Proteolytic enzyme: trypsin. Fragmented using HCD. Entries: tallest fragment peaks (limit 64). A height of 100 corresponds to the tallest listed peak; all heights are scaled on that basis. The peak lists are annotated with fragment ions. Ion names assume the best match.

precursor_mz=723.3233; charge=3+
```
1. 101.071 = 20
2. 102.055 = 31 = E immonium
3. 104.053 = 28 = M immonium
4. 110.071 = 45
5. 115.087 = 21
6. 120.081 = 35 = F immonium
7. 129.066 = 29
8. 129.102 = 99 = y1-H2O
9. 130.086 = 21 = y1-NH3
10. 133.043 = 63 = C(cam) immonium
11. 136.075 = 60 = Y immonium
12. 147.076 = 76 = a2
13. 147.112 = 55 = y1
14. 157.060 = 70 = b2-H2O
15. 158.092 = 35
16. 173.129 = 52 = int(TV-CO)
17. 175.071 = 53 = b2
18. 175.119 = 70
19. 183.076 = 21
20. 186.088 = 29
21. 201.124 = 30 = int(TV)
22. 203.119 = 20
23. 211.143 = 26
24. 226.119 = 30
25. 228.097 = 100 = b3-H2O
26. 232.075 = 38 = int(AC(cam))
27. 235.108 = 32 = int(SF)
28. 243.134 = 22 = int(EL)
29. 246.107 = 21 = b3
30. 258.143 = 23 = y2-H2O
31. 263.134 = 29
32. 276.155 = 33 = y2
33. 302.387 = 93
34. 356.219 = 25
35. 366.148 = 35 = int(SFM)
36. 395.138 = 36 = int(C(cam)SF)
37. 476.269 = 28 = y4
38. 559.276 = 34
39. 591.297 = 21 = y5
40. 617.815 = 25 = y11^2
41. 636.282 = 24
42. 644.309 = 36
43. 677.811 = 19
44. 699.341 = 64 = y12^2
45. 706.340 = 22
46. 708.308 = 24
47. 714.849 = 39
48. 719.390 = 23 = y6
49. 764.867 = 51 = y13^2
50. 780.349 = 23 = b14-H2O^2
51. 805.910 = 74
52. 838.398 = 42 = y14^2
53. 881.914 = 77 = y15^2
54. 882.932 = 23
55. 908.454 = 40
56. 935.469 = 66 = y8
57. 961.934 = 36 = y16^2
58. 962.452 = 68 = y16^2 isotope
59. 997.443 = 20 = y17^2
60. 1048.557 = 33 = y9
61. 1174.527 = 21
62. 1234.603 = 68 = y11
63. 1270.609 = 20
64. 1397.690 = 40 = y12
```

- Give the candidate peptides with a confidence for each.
  SSAC(cam)SFMYGELTDKDTVEK
Reliability: high
Also possible: none

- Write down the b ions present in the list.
  b2 and b3.